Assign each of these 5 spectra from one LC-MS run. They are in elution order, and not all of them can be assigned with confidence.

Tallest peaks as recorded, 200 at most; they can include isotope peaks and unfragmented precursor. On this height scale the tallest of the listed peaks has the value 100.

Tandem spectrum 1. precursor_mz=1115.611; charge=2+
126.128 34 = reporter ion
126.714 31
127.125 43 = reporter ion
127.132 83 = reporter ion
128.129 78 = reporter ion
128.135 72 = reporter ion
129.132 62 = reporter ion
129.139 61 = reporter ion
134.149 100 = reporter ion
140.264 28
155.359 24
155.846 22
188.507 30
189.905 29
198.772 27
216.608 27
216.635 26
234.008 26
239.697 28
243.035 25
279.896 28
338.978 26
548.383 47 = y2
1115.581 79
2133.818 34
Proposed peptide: [+304.2071]-K[+304.2071]DDDDEEIGGPK[+304.2071] (0.60); anything else (0.40)
Precursor neutral mass: 2229.207 Da

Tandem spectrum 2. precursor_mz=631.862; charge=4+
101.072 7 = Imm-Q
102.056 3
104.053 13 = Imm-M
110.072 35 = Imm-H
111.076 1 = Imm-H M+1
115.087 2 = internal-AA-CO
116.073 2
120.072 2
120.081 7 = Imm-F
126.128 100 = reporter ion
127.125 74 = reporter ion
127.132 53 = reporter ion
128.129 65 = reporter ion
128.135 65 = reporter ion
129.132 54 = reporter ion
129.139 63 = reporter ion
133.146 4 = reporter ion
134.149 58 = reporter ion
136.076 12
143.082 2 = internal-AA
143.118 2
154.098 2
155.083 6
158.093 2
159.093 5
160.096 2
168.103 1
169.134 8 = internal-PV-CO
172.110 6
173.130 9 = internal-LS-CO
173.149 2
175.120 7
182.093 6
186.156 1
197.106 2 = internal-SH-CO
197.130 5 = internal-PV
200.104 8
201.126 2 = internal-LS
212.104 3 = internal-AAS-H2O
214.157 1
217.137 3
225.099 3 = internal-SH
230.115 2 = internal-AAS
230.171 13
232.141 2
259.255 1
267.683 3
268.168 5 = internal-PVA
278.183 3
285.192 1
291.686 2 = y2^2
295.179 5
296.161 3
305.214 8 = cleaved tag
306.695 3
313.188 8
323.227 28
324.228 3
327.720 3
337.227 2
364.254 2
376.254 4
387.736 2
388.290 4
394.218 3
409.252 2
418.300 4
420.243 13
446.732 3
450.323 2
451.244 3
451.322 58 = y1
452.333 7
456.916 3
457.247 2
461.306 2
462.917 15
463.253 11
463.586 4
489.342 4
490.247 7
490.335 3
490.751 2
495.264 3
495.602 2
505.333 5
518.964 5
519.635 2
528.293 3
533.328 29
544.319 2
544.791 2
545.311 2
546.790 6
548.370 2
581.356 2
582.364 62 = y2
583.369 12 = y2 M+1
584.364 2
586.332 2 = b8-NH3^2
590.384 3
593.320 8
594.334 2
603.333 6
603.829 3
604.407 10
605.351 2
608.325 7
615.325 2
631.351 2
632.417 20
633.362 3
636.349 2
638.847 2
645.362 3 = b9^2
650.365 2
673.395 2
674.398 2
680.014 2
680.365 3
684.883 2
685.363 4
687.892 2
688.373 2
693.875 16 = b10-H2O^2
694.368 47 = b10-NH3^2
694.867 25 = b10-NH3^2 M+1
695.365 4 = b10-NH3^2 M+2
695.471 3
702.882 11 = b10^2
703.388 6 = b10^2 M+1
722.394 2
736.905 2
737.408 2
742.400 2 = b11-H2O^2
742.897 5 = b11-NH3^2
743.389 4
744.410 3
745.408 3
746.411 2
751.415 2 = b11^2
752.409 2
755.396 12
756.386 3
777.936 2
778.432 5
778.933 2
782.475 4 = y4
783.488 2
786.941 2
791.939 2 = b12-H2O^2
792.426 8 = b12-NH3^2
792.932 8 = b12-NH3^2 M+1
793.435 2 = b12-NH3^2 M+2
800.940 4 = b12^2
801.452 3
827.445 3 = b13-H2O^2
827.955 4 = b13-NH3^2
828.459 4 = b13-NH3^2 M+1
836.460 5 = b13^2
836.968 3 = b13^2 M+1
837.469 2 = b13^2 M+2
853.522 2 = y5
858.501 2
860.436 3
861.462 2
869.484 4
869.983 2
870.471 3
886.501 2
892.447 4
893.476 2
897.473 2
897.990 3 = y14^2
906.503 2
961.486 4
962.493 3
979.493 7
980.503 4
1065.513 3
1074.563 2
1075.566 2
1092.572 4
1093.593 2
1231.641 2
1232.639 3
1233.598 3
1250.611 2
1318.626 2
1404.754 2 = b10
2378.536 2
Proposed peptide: [+304.2071]-QAILSHFSTDPVAASIMK[+304.2071] (0.99)
Modified residues: a TMTpro tag on the N-terminus and a TMTpro tag on K18 | Taxon: Mus musculus | Precursor neutral mass: 2523.419 Da | Order taken from the database: Q1-L4, S5-T9, S15-I16

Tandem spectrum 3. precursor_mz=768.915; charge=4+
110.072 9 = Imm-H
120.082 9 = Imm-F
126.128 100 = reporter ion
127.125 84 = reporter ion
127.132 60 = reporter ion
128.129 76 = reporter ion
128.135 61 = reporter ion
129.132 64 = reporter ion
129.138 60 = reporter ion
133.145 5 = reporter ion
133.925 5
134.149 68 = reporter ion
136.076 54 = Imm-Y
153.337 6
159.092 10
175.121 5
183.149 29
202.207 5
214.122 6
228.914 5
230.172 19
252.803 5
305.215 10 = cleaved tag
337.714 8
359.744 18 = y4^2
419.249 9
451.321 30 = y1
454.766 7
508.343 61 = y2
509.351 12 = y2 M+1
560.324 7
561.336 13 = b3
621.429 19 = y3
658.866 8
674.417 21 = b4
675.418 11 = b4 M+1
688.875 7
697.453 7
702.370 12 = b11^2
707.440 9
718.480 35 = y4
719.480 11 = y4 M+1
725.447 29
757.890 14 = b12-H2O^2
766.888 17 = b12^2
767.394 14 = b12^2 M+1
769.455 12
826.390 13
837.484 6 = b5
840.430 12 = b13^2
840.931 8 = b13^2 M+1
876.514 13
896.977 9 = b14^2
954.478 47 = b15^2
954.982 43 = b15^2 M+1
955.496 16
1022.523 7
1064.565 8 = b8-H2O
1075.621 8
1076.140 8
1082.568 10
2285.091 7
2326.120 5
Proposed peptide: [+304.2071]-AANLYASSPHSEFLDYVNAPIGK[+304.2071] (0.99)
Modified residues: a TMTpro tag on the N-terminus and a TMTpro tag on K23 | Taxon: Mus musculus | Precursor neutral mass: 3071.631 Da | Order taken from the database: A1-N3, A6-S11, Y16-A19

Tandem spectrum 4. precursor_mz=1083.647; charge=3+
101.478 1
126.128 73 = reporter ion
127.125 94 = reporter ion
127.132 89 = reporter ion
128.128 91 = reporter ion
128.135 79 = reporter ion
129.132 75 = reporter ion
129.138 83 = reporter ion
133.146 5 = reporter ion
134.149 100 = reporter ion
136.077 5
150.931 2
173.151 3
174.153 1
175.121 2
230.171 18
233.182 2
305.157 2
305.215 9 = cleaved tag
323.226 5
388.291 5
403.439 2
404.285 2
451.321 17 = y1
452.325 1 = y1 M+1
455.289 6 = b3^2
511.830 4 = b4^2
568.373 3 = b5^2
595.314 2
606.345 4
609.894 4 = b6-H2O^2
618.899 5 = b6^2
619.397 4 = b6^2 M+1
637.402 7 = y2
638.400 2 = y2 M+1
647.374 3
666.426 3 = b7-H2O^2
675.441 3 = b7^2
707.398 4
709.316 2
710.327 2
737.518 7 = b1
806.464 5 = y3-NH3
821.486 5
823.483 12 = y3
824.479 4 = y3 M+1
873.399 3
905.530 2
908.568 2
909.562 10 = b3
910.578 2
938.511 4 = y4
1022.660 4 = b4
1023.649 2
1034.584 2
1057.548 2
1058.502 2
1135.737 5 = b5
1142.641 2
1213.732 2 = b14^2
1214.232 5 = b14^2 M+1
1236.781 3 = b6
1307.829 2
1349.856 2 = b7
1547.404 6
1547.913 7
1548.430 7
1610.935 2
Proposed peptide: [+304.2071]-K[+304.2071]GDILTLLNSTNK[+304.2071]DWWK[+304.2071] (0.99)
Modified residues: a TMTpro tag on the N-terminus, a TMTpro tag on K1, a TMTpro tag on K13 and a TMTpro tag on K17 | Taxon: Mus musculus | Precursor neutral mass: 3247.919 Da | Order taken from the database: G2-D3, L8-K13

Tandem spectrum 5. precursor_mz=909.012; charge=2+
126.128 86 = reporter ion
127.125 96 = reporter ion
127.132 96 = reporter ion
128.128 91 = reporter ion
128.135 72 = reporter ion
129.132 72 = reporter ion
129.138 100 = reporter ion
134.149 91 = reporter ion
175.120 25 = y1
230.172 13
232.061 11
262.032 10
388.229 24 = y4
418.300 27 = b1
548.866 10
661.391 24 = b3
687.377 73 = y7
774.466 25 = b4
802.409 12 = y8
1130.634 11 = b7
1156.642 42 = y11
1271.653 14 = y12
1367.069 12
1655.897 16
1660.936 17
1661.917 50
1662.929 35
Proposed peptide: [+304.2071]-LQDLLQDLGEAAAR (0.99)
Modified residues: a TMTpro tag on the N-terminus | Taxon: Mus musculus | Precursor neutral mass: 1816.009 Da | Order taken from the database: L5-Q6, L8-E10

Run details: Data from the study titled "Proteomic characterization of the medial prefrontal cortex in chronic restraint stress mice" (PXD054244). organism=Mus musculus. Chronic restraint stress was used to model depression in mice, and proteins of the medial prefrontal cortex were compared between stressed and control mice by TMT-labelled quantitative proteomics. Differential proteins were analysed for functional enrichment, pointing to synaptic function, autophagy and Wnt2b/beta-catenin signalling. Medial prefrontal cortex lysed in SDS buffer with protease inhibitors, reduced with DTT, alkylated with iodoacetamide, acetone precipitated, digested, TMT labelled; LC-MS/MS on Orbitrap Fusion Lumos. Sample conditions: material: medial prefrontal cortex. Digestion: trypsin. Analysis was carried out on Orbitrap Fusion Lumos.